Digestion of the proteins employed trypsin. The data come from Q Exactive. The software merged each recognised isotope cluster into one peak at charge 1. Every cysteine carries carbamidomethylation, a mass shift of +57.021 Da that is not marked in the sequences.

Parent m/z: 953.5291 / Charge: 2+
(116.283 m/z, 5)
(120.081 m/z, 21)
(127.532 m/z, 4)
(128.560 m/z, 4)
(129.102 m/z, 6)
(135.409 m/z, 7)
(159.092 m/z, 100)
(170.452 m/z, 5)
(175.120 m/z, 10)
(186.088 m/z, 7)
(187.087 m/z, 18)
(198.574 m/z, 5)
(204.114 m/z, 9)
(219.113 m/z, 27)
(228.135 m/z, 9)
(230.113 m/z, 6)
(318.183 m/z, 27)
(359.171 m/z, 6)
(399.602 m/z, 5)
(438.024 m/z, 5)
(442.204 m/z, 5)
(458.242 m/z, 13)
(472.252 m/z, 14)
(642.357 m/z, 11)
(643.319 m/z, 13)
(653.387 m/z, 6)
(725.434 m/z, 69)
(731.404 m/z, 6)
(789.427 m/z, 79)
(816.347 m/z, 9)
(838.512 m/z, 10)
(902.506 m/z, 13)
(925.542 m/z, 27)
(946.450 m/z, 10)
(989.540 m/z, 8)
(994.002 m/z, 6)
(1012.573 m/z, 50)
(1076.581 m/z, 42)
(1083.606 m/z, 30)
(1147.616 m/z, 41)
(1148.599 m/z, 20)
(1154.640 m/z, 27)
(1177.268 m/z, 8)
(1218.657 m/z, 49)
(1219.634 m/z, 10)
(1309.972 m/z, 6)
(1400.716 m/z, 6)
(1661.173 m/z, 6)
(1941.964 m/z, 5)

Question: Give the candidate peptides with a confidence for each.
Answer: FAVVSALAASSLPALVM[Oxidation]SR [very strong]

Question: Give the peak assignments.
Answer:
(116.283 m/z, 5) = n/a
(120.081 m/z, 21) = imm. F
(127.532 m/z, 4) = n/a
(128.560 m/z, 4) = n/a
(129.102 m/z, 6) = n/a
(135.409 m/z, 7) = n/a
(159.092 m/z, 100) = n/a
(170.452 m/z, 5) = n/a
(175.120 m/z, 10) = y(1)
(186.088 m/z, 7) = n/a
(187.087 m/z, 18) = n/a
(198.574 m/z, 5) = n/a
(204.114 m/z, 9) = n/a
(219.113 m/z, 27) = b(2)
(228.135 m/z, 9) = n/a
(230.113 m/z, 6) = internal-AAS
(318.183 m/z, 27) = b(3)
(359.171 m/z, 6) = n/a
(399.602 m/z, 5) = n/a
(438.024 m/z, 5) = n/a
(442.204 m/z, 5) = n/a
(458.242 m/z, 13) = n/a
(472.252 m/z, 14) = n/a
(642.357 m/z, 11) = n/a
(643.319 m/z, 13) = n/a
(653.387 m/z, 6) = n/a
(725.434 m/z, 69) = y(7)-64
(731.404 m/z, 6) = n/a
(789.427 m/z, 79) = y(7)
(816.347 m/z, 9) = n/a
(838.512 m/z, 10) = y(8)-64
(902.506 m/z, 13) = y(8)
(925.542 m/z, 27) = y(9)-64
(946.450 m/z, 10) = n/a
(989.540 m/z, 8) = y(9)
(994.002 m/z, 6) = n/a
(1012.573 m/z, 50) = n/a
(1076.581 m/z, 42) = y(10)
(1083.606 m/z, 30) = n/a
(1147.616 m/z, 41) = y(11)
(1148.599 m/z, 20) = n/a
(1154.640 m/z, 27) = n/a
(1177.268 m/z, 8) = n/a
(1218.657 m/z, 49) = y(12)
(1219.634 m/z, 10) = n/a
(1309.972 m/z, 6) = n/a
(1400.716 m/z, 6) = n/a
(1661.173 m/z, 6) = n/a
(1941.964 m/z, 5) = n/a